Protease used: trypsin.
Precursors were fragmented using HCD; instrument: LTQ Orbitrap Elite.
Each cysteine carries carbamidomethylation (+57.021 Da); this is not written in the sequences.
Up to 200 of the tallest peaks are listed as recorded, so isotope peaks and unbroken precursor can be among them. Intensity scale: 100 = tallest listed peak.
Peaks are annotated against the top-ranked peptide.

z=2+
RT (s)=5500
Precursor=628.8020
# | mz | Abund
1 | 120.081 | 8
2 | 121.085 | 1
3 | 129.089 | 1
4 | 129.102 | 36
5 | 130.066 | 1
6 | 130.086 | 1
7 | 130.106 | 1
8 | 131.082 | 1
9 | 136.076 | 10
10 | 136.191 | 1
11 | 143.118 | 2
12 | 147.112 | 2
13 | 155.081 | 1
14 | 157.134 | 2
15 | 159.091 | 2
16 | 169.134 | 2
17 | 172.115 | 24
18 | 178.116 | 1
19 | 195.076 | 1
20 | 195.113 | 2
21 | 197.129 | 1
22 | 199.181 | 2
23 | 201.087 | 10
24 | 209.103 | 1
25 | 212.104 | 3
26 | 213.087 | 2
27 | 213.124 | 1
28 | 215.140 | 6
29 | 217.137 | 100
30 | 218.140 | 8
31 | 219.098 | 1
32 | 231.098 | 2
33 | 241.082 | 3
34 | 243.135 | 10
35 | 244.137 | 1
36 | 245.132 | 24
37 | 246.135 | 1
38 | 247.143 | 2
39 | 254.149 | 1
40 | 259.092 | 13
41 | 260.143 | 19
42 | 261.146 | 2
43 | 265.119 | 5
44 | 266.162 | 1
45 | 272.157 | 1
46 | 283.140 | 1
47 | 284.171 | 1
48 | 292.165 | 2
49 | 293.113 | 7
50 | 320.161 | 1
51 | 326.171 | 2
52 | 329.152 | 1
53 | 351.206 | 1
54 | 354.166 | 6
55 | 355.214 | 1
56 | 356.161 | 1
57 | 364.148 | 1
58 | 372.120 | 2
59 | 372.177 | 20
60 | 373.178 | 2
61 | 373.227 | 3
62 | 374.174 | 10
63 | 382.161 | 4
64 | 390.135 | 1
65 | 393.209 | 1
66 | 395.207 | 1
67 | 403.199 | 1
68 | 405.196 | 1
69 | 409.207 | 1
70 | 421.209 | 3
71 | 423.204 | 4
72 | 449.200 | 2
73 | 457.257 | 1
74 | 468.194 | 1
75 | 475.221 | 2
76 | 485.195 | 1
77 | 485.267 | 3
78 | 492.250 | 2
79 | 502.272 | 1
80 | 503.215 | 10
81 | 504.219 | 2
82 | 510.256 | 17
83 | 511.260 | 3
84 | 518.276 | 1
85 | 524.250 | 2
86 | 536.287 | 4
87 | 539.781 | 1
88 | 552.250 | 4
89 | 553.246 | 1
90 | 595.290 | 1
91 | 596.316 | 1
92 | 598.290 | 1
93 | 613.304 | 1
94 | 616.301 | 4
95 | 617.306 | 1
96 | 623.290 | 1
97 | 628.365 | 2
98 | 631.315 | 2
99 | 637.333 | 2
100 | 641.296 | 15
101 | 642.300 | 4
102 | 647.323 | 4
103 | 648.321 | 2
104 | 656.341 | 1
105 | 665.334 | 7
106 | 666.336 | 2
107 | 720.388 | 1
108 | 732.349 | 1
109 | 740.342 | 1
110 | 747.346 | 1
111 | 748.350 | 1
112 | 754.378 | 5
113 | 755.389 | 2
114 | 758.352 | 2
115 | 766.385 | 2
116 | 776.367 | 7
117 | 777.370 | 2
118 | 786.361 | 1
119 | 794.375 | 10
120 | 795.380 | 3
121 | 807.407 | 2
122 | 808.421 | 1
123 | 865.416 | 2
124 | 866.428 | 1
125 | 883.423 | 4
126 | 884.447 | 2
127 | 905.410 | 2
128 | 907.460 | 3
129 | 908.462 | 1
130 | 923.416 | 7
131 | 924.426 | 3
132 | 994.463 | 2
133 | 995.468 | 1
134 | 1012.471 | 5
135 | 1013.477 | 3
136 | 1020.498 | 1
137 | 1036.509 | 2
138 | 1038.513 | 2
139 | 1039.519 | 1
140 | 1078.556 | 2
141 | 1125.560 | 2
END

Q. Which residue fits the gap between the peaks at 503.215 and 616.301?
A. It works out to 113.086, which fits leucine or isoleucine (L/I) (residue mass 113.084).

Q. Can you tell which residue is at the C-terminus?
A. A, alanine.

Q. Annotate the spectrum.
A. y2 +EA (219.098) | y3 +Y (382.161) | y4 +K (510.256) | y5 +M (641.296) | y6 +I (754.378) | y7 +E (883.423) | y8 +E (1012.471) | b2 +ML (245.132) | b3 +E (374.174) | b4 +E (503.215) | b5 +I (616.301) | b6 +M (747.346) | y2-H2O (201.087) | y3-H2O (364.148) | y4-H2O (492.250) | y5-H2O (623.290) | y7-H2O (865.416) | y8-H2O (994.463) | b3-H2O (356.161) | b5-H2O (598.290) | b8-H2O (1020.498) | a2 (217.137) | a4 (475.221) | int(LE-CO) (215.140) | int(EE-CO) (231.098) | int(EE-H2O) (241.082) | int(LE) (243.135) | int(EE) (259.092) | int(MK) (260.143) | int(YE-CO) (265.119) | int(KY) (292.165) | int(YE) (293.113) | int(LEE-H2O) (354.166) | int(LEE) (372.177) | int(IMK) (373.227) | int(KYE-H2O) (403.199) | int(KYE) (421.209) | int(MKY) (423.204) | int(EIMK) (502.272) | int(IMKY) (536.287) | int(MKYE) (552.250) | Imm-Y (136.076) | a2 13C (218.140) | int(LE) 13C (244.137) | b2 13C (246.135) | int(MK) 13C (261.146) | int(LEE) 13C (373.178) | b4 13C (504.219) | y4 13C (511.260) | b5 13C (617.306) | y5 13C (642.300) | y6 13C (755.389) | y8-H2O 13C (995.468) | y8 13C (1013.477)

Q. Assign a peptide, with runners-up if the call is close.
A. {"MLEEIMKYEA": "very high, 99%"}

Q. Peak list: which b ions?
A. b2, b3, b4, b5 and b6.

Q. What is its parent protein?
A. Fibrinogen gamma chain (FGG, P02679), residues 115 to 124.

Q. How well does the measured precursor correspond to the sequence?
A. m/z calculated: 628.7987. Resulting error: +5.2 ppm.

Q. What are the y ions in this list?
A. y2, y3, y4, y5, y6, y7 and y8.